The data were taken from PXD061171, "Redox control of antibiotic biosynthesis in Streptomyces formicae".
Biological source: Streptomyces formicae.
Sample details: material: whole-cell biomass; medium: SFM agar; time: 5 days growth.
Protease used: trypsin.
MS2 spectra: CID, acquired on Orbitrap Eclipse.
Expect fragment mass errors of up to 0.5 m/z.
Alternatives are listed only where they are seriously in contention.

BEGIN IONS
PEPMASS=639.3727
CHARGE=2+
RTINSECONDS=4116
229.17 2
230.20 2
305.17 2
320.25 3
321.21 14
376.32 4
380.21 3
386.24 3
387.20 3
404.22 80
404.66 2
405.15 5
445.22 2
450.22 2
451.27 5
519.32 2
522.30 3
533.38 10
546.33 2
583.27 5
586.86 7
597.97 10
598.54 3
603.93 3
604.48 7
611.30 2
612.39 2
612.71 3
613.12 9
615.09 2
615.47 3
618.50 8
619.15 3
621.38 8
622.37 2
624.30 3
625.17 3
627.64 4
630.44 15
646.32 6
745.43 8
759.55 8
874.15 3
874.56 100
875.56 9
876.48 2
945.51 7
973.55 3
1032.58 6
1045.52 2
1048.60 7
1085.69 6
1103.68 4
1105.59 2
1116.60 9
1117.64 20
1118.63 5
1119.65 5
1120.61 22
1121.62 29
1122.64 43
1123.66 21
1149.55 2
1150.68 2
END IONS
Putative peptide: [TMTpro]-VELLDASAR
How sure: 0.99
Alternatives: none found
Mods: a TMTpro tag on the N-terminus | Chemical formula: C49[13C]7H97N13[15N]2O18 | Calculated mass: 1276.7312 Da | Share of listed intensity explained: 46%
Marked peaks:
ion	m/z
y5	519.32
y7	745.43
b2	533.38
b3	646.32
b4	759.55
b6	945.51
b7	1032.58
b8	1103.68
y2-NH3	229.17
y4-H2O	386.24
y4-NH3	387.20
b8-H2O	1085.69
a1	376.32
a3	618.50
y4 or b1	404.22
y8 or b5	874.56
p-H2O++	630.44